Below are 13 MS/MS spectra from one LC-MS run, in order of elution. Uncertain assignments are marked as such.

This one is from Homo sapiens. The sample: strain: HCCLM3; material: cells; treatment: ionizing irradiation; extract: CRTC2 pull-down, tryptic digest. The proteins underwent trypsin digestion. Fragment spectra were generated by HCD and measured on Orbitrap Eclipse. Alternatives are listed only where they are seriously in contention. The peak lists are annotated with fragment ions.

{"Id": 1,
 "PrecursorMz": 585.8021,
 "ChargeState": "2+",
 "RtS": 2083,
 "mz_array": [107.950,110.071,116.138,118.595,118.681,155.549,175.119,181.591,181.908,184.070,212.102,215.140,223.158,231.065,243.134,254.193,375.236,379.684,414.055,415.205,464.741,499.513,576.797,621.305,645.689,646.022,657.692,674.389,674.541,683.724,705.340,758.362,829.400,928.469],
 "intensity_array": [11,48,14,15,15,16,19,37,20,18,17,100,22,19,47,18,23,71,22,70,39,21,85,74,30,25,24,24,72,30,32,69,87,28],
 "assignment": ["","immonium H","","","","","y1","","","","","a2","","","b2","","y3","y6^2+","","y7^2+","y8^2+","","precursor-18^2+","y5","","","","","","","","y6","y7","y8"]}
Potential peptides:
1. ELVAHMDTVR	99%
Chemical formula: C49H83N15O16S | Protein match: DENN domain-containing protein 3 (DENND3, A2RUS2) | Species: Homo sapiens

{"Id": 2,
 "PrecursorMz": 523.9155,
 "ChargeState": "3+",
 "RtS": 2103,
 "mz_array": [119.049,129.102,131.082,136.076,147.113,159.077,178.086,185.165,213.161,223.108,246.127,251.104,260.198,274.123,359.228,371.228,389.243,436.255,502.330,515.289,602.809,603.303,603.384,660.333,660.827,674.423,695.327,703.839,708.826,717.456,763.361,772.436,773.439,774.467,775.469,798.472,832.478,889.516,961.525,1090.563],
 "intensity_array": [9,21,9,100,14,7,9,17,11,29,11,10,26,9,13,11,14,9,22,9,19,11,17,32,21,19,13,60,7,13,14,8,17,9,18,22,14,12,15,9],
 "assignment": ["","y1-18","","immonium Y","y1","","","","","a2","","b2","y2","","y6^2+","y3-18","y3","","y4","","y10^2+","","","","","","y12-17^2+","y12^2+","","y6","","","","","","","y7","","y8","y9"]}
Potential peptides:
1. YSDNEEDSKIELK	99%
Chemical formula: C66H104N16O28 | Protein match: Lamina-associated polypeptide 2, isoforms beta/gamma (TMPO, P42167) | Species: Homo sapiens

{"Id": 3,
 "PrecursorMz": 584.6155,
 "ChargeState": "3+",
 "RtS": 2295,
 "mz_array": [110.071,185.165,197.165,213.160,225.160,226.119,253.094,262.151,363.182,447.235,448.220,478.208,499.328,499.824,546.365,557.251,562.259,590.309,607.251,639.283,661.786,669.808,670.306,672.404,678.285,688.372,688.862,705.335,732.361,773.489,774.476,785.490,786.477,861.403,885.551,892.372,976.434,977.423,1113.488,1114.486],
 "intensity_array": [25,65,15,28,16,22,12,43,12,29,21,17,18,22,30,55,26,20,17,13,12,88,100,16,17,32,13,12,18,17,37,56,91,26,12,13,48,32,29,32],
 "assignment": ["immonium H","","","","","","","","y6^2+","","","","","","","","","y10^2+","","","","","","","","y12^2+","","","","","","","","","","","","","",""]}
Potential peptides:
1. ESC[Carbamidomethyl]PVIFGHVQGHER	60%

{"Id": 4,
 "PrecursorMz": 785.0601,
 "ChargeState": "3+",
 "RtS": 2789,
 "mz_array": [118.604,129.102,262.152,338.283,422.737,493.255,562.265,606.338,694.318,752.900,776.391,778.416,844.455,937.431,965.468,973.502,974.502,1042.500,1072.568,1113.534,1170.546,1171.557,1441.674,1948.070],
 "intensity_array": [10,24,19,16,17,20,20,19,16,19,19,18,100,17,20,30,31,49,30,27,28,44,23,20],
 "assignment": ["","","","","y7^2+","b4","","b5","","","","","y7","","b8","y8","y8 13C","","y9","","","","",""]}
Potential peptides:
1. HNQIITEETGSAVEPSDEIKR	90%
Chemical formula: C98H161N29O38 | Protein match: DENN domain-containing protein 4C (DENND4C, Q5VZ89) | Species: Homo sapiens

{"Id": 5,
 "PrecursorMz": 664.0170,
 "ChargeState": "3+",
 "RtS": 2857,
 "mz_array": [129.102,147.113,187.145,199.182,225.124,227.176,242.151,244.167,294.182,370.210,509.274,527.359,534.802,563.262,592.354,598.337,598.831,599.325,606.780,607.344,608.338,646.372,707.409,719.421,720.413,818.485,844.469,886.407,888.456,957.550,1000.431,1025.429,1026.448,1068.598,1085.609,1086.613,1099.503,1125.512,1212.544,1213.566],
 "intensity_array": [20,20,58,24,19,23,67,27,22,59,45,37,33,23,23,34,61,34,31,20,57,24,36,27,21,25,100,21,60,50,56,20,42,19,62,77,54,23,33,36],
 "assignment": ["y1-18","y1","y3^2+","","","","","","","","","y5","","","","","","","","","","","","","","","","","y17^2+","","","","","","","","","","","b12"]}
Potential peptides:
1. TLNATEHNSGTSHLPGLLK	90%
Chemical formula: C85H140N26O29 | Protein match: Tastin (TROAP, Q12815) | Species: Homo sapiens
Further peaks fit a co-eluting peptide: IQQIHVVSQFK, 2+, precursor 663.88. Ions: 242.151 [b2] | 294.182 [y2] | 370.210 [b3] | 509.274 [y4] | 608.338 [y5] | 707.409 [y6] | 719.421 [b6] | 844.469 [y7] | 957.550 [y8] | 1085.609 [y9]

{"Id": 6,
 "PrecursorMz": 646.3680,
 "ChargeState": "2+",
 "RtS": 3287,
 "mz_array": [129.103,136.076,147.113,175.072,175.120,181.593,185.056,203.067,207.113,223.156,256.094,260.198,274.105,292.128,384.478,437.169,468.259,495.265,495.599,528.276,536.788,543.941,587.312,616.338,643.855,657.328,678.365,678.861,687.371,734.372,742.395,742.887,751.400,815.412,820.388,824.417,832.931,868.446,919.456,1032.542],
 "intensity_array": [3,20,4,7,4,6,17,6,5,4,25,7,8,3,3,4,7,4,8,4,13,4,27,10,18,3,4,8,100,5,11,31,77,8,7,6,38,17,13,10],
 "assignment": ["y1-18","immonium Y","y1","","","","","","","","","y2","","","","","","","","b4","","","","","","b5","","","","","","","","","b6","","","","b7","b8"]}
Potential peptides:
1. LEREEYVLLK	90%
Chemical formula: C59H98N14O18 | Protein match: Steroid hormone receptor ERR1 (ESRRA, P11474) | Species: Homo sapiens

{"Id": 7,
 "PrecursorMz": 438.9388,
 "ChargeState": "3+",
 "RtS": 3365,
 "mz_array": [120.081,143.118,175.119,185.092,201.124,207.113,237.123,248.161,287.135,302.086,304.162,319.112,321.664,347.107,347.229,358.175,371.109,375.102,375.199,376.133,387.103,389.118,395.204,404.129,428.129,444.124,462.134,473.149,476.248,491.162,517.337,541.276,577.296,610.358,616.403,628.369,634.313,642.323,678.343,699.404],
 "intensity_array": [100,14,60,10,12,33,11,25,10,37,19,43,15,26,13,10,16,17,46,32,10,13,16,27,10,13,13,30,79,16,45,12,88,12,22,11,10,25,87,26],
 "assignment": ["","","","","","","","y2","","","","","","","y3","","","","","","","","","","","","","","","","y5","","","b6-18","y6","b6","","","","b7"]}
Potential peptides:
1. KPTISTAVGLVTK	90%
Chemical formula: C59H107N15O18 | Protein match: Histone-lysine N-methyltransferase ASH1L (ASH1L, Q9NR48) | Species: Homo sapiens

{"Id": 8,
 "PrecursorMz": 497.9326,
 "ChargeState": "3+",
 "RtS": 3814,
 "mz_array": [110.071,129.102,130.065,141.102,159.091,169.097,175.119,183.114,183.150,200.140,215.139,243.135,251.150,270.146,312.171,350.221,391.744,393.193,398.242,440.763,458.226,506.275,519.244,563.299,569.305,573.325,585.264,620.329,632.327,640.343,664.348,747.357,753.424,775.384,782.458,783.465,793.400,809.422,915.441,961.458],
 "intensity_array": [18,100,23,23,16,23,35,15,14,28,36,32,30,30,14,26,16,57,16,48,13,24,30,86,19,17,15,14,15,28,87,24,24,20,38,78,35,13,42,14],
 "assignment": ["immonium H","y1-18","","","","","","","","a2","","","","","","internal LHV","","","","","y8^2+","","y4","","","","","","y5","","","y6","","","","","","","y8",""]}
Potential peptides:
1. NILHVPADLDQEK	90%
Chemical formula: C65H106N18O22 | Protein match: Protein timeless homolog (TIMELESS, Q9UNS1) | Species: Homo sapiens
Further peaks fit a co-eluting peptide: IKPATWETGISMR, 3+, precursor 497.27. Ions: 175.119 [y1] | 393.193 [y3] | 506.275 [y4] | 563.299 [y5] | 664.348 [y6]

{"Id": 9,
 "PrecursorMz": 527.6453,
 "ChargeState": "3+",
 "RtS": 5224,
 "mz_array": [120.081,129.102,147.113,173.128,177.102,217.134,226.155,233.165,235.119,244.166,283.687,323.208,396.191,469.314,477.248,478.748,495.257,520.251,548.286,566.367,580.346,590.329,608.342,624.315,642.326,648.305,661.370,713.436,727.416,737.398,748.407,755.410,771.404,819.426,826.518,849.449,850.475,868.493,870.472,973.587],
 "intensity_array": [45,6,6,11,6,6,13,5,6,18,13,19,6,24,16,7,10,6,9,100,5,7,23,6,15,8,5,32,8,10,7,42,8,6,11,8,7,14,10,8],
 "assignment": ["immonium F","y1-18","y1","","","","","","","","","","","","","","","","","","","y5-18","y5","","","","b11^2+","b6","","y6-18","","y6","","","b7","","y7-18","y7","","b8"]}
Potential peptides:
1. SSLRIRLFNFSLK	90%
Chemical formula: C73H121N21O18

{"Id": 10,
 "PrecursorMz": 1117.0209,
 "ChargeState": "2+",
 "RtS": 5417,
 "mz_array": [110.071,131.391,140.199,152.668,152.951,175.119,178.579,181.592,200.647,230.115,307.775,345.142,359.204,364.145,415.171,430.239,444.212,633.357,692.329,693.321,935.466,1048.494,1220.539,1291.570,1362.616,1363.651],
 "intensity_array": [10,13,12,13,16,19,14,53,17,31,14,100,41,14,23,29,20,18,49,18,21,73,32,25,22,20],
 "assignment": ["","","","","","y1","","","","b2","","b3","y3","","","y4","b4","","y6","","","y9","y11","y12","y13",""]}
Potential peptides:
1. TQDVLAQDAAGDNLEMMAPSR	99%
Chemical formula: C90H149N27O35S2 | Protein match: Centrosomal protein of 131 kDa (CEP131, Q9UPN4) | Species: Homo sapiens

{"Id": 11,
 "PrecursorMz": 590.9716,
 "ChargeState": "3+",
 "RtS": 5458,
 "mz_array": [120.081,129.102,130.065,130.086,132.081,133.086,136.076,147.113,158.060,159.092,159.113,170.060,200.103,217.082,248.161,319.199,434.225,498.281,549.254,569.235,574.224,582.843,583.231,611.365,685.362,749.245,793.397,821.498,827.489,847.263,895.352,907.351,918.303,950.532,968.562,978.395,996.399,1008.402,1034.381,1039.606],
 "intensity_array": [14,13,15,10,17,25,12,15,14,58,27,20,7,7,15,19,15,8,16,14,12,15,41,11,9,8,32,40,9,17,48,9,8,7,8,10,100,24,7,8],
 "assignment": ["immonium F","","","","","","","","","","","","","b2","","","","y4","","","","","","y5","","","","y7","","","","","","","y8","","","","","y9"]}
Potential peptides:
1. TDEGTEVAFPLLVSHR	90%
Chemical formula: C78H123N21O26 | Protein match: BRCA2-interacting transcriptional repressor EMSY (EMSY, Q7Z589) | Species: Homo sapiens

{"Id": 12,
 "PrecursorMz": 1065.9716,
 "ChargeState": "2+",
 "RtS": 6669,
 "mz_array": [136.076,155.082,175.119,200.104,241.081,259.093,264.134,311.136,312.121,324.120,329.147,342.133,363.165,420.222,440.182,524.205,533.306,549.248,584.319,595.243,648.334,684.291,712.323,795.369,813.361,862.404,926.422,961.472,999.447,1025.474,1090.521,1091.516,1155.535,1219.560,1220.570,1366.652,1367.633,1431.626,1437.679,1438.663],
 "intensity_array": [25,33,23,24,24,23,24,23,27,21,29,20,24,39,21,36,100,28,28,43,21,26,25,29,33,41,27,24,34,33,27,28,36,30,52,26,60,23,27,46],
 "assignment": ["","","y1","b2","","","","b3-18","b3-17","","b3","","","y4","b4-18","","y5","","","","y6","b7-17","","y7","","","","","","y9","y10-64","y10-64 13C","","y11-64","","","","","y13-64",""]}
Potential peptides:
1. QAEETAAFEEVMM[Oxidation]DIGSTR	95%
2. QAEETAAFEEVM[Oxidation]MDIGSTR	5%
The fragments leave the site open.
Chemical formula: C87H139N23O35S2 | Protein match: CREB-regulated transcription coactivator 2 (CRTC2, Q53ET0) | Species: Homo sapiens
Further peaks fit a co-eluting peptide: QYANDNGVDGVWTYDDATK, 2+, precursor 1066.47. Ions: 363.165 [b3] | 813.361 [y7] | 999.447 [y8] | 1155.535 [y10]

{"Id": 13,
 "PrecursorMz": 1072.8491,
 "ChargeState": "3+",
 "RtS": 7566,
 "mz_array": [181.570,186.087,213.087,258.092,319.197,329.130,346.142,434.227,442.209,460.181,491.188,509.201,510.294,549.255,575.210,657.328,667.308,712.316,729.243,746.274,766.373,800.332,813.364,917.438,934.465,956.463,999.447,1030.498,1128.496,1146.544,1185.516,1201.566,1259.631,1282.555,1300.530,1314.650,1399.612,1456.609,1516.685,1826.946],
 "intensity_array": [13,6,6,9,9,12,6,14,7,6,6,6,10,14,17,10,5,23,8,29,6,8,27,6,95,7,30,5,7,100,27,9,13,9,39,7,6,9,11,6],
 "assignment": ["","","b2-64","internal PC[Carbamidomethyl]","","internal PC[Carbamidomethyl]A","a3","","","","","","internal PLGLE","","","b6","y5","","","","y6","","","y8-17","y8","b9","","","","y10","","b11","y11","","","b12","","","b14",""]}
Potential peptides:
1. M[Oxidation]EPLGLEGLNMLSDPC[Carbamidomethyl]ALLPDPAVEESFR	85%
Chemical formula: C139H222N34O47S3 | Protein match: CREB-regulated transcription coactivator 2 (CRTC2, Q53ET0) | Species: Homo sapiens